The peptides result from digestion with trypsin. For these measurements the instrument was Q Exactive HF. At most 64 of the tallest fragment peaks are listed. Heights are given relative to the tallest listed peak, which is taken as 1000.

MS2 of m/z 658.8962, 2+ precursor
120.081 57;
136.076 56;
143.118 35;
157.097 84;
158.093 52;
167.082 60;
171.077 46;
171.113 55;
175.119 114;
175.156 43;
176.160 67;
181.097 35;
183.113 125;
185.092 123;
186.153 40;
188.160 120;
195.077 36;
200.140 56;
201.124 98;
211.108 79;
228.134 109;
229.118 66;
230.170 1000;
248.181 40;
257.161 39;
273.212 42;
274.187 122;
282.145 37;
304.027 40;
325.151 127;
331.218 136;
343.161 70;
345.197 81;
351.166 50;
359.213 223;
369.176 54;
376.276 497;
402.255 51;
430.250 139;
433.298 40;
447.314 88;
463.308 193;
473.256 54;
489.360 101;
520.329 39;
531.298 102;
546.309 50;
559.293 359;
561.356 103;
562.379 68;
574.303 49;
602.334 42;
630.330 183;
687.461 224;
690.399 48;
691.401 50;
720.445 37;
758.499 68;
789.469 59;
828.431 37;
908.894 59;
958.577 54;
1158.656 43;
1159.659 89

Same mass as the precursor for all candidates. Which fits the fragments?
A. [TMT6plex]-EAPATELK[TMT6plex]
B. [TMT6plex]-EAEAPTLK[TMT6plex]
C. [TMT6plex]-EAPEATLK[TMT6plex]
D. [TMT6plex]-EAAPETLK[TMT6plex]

B

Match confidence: secure
Labelled peaks: intact tag 230.170, a1 331.218, b1 359.213, internal-AEAP 369.176, y1 376.276, a2 402.255, b2 430.250, y2 489.360, a3 531.298, b3 559.293, a4 602.334, b4 630.330, y4 687.461, y5 758.499, b6 828.431, y7 958.577